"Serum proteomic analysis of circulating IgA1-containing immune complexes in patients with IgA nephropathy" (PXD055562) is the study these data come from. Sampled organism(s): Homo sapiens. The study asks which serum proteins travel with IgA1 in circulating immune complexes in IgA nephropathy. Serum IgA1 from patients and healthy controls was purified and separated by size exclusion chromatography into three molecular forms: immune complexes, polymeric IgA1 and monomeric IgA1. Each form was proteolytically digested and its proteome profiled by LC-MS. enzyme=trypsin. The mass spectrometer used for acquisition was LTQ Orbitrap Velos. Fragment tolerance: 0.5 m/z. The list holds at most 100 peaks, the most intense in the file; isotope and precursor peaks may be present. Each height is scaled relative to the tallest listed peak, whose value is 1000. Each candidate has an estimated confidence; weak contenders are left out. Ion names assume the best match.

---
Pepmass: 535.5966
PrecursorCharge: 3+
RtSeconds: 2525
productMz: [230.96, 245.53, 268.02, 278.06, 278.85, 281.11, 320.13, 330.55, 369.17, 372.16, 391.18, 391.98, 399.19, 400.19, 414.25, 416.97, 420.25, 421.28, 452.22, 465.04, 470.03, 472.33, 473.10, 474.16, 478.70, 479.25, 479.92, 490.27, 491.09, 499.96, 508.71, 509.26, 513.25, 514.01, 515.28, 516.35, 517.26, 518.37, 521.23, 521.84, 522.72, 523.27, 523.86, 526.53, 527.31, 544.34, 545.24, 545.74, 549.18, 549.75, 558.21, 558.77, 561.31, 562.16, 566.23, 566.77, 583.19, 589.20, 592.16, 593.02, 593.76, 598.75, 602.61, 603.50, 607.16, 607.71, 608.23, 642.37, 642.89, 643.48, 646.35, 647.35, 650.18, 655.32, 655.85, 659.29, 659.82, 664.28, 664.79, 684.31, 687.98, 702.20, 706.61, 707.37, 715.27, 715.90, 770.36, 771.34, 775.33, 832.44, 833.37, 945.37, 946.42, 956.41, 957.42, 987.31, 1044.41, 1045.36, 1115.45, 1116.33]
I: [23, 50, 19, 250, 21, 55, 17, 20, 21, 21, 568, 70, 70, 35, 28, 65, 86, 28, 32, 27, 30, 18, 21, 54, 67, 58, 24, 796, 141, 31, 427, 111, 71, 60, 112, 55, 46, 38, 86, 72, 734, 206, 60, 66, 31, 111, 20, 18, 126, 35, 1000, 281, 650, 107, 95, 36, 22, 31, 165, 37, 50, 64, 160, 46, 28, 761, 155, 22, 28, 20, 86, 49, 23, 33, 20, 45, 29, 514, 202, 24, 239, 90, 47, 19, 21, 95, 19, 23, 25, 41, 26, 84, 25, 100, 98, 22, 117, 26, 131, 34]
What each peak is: [(278.06, "y2 +CR"), (391.18, "y3 +L"), (490.27, "y4 +V"), (561.31, "y5 +A"), (775.33, "y7 +DV"), (452.22, "y8 2+ +K"), (508.71, "y9 2+ +I"), (566.23, "y10 2+ +D"), (659.29, "y11 2+ +W"), (687.98, "y12 2+ +G"), (230.96, "b2 +DD"), (474.16, "b4 +GW"), (589.20, "b5 +D"), (702.20, "b6 +I"), (945.37, "b8 +KD"), (1044.41, "b9 +V"), (522.72, "b9 2+"), (1115.45, "b10 +A"), (558.21, "b10 2+"), (607.71, "b11 2+ +V"), (664.28, "b12 2+ +L"), (715.90, "b13 2+ +C"), (544.34, "y5-NH3"), (642.37, "y6-H2O"), (549.18, "b10-H2O 2+"), (391.98, "y3 isotope"), (491.09, "y4 isotope"), (545.24, "y5-NH3 isotope"), (562.16, "y5 isotope"), (946.42, "b8 isotope"), (1045.36, "b9 isotope"), (1116.33, "b10 isotope")]
Interpretation: DDGWDIKDVAVLCR
Conf.: 99%
Mods: none; Formula: C69H109N19O23S; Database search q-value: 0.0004; Organism: Homo sapiens; Neutral mass: 1603.768 Da; Termini: one end was not made by the enzyme; Residues whose order the peaks leave open: none